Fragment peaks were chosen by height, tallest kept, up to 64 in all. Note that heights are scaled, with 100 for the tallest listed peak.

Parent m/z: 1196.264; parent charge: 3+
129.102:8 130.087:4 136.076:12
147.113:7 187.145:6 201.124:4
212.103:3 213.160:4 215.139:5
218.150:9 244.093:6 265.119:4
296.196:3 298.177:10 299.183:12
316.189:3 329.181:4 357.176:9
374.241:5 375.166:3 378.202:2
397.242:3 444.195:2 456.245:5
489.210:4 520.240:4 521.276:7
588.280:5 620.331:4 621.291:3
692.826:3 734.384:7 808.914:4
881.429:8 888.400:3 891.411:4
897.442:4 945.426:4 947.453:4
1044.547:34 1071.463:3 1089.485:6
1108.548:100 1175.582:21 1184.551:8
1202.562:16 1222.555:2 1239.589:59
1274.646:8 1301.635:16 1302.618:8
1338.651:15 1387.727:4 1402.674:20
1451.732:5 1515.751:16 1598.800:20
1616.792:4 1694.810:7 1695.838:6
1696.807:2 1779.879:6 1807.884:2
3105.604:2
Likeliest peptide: AARPMMTEGGSIVTLTYLGGELVMPNYNVM[+15.9949]GVAK, secure, 99%
Molecular formula: C156H256N40O48S4; Theoretical neutral mass: 3585.7704 Da; Matched intensity: 91%; Backbone bonds with an ion: 22 of 33; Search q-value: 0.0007; Protein: Enoyl-[acyl-carrier-protein] reductase [NADH] FabI (fabI, P54616); Protein's organism: Bacillus subtilis
Peak labels: 147.113: y1 | 218.150: y2 | 374.241: y4 | 521.276: y5 | 620.331: y6 | 734.384: y7 | 897.442: y8 | 1108.548: y10 | 1239.589: y11 | 1338.651: y12 | 1451.732: y13 | 1694.810: y16 | 1807.884: y17 | 299.183: b3 | 888.400: b8 | 945.426: b9 | 1089.485: b11 | 1202.562: b12 | 1301.635: b13 | 1402.674: b14 | 1515.751: b15 | 1616.792: b16 | 808.914: b16++ | 1779.879: b17 | 129.102: y1-H2O | 130.087: y1-NH3 | 201.124: y2-NH3 | 1044.547: y10-CH4SO | 1175.582: y11-CH4SO | 1222.555: y11-NH3 | 1274.646: y12-CH4SO | 1071.463: b11-H2O | 1184.551: b12-H2O | 692.826: b14-H2O++ | 1598.800: b16-H2O | 881.429: b17-H2O++ | 187.145: int. TL-CO | 212.103: int. PN | 213.160: int. IV | 215.139: int. TL | 244.093: int. EGG | 265.119: int. TY | 298.177: int. TLT-H2O | 316.189: int. TLT | 357.176: int. LGGE | 375.166: int. PNY | 378.202: int. LTY | 489.210: int. PNYN | 588.280: int. PNYNV | 136.076: Imm-Y

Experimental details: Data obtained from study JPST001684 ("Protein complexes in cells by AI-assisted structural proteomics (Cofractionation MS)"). Organism of origin: Bacillus subtilis subsp. subtilis str. 168. Sample details: strain: 168. The peptides result from digestion with trypsin. Acquisition was done on Q Exactive.